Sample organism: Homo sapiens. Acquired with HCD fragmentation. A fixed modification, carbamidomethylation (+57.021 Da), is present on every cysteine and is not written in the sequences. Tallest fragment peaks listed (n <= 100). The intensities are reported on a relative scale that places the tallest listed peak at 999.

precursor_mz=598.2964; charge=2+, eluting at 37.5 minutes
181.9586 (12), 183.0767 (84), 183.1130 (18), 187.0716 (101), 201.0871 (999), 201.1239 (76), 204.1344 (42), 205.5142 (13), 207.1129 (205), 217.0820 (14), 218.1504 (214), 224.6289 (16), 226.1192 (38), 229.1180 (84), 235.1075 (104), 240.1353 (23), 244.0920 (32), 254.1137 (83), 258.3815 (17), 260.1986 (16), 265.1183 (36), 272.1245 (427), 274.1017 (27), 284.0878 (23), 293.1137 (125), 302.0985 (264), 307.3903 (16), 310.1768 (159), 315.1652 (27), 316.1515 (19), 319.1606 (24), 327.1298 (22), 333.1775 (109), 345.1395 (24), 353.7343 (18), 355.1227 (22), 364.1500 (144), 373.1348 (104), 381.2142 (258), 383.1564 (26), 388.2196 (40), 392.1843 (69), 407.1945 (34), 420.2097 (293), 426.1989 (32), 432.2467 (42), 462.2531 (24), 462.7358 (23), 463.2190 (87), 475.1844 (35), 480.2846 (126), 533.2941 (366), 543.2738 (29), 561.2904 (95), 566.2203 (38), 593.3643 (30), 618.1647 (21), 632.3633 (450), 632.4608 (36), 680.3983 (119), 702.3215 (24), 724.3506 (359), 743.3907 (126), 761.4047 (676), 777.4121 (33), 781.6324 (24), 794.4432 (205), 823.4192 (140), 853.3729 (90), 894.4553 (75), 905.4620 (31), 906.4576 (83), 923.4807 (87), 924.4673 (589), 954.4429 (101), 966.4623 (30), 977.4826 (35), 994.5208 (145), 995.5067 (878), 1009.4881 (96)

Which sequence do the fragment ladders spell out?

The neutral mass of the precursor (m/z 598.2964, 2+) is 1194.578 Da.

Take water plus a proton (19.018) as the start and read the y series from the C-terminus:
y2 218.1504: +199.1326 = possibly A + K (order not shown)
y3 333.1775: +115.0271 = D
y4 420.2097: +87.0322 = S
y5 533.2941: +113.0844 = L/I
y6 632.3633: +99.0692 = V
y7 761.4047: +129.0414 = E
y8 924.4673: +163.0626 = Y
y9 995.5067: +71.0394 = A
Delta (MH+ - last y): 200.08 = possibly A + E (order not shown)

Series: b; read from: N-terminus; start: a proton (1.007):
b2 201.0871: +200.0798 = possibly A + E (order not shown)
b3 272.1245: +71.0374 = A

Partial sequence: {200.0798}AYEVLSD{199.1326}. Read L as L or I.

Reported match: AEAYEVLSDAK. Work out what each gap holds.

Gap 200.0798 -> AE (200.080)
Gap 199.1326 -> AK (199.132)
Total: 1194.577 Da calculated, 1194.578 Da from the precursor.

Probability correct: 99%
Annotated peaks: 201.0871: b2, 995.5067: y9, 761.4047: y7, 924.4673: y8, 632.3633: y6, 272.1245: b3, 533.2941: y5, 420.2097: y4, 218.1504: y2, 207.1129: int(AY-CO), 364.1500: int(EAY), 743.3907: y7-H2O, 293.1137: int(YE), 333.1775: y3, 235.1075: int(AY), 463.2190: int(AYEV), 229.1180: int(EV), 183.0767: b2-H2O, 254.1137: b3-H2O, 906.4576: y8-H2O, 201.1239: y2-NH3, 392.1843: int(YEV), 265.1183: int(YE-CO), 274.1017: int(SDA), 315.1652: y3-H2O, 462.7358: y8^2, 316.1515: y3-NH3
Another precursor seems to contribute: ADDAVYELDGK, 2+, precursor 598.28. Ions: 187.0716: b2, 204.1344: y2, 302.0985: b3, 319.1606: y3, 373.1348: b4, 432.2467: y4, 561.2904: y5, 724.3506: y6, 823.4192: y7, 894.4553: y8, 1009.4881: y9